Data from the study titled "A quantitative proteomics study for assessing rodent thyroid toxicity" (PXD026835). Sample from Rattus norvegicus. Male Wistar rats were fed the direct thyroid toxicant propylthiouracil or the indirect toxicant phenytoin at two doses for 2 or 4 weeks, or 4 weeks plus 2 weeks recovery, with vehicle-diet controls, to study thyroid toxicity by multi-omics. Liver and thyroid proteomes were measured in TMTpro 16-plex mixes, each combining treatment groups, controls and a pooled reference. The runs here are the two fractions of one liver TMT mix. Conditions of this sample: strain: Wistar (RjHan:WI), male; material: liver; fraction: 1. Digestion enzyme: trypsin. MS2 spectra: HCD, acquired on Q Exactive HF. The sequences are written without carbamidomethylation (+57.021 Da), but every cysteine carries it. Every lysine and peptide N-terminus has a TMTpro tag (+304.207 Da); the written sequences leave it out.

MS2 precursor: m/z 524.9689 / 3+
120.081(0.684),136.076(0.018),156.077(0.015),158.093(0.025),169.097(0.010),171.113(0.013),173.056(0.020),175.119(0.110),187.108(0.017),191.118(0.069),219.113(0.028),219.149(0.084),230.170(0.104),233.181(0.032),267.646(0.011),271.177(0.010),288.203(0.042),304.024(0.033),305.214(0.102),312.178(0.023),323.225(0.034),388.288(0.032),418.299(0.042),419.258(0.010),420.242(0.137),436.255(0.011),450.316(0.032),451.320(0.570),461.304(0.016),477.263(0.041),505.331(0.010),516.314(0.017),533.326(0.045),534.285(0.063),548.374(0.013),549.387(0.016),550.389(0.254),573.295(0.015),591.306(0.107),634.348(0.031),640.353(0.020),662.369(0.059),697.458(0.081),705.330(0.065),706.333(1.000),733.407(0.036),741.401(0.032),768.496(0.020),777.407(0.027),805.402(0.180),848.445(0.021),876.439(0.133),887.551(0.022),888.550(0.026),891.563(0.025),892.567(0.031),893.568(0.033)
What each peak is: 120.081 F immonium, 171.113 internal VA, 173.056 internal GD, 191.118 internal AF-CO, 219.113 internal AF, 305.214 intact tag, 420.242 b1, 451.320 y1, 477.263 b2, 534.285 b3, 550.389 y2, 573.295 b4-H2O, 591.306 b4, 697.458 y3, 706.333 b5, 768.496 y4, 777.407 a6, 805.402 b6, 848.445 a7, 876.439 b7
Top hit: DGGGDVAFVK
P(correct): 0.99
Chemical formula: C58[13C]14H115N13[15N]4O21 | Mass error: +2.8 ppm | Bond coverage: 9 of 9 | Measured neutral mass: 1571.885 Da